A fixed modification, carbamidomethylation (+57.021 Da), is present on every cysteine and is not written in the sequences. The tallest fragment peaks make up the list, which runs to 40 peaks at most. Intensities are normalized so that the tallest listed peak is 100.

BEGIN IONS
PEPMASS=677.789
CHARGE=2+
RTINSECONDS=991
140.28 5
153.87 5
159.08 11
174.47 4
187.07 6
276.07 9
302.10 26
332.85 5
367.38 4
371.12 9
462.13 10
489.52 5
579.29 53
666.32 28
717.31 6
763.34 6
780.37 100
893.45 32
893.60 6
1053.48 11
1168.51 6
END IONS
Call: N[Deamidated]ADCINSPGSYR
Estimated confidence: 98%
Formula: C54H83N17O22S
Theoretical neutral mass: 1353.5619 Da
Explained intensity: 86%
Cleavages seen: 6 of 11
Observed mass: 1353.563 Da
Fragment ions: 579.29 (y5) | 666.32 (y6) | 780.37 (y7) | 893.45 (y8) | 1053.48 (y9) | 1168.51 (y10) | 187.07 (b2) | 302.10 (b3) | 462.13 (b4) | 763.34 (y7-NH3) | 159.08 (a2) | 276.07 (int(DC))

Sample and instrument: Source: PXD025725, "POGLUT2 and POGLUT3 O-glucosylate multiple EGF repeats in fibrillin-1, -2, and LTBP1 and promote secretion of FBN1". The biological source of the sample is Homo sapiens. Sample details: strain: HEK293T; material: recombinant protein purified from conditioned medium; genotype: POGLUT2 and POGLUT3 double knockout; protein: FBN2 C-terminal fragment. The proteins were cleaved with trypsin. Instrument: Q Exactive (fragmentation by HCD).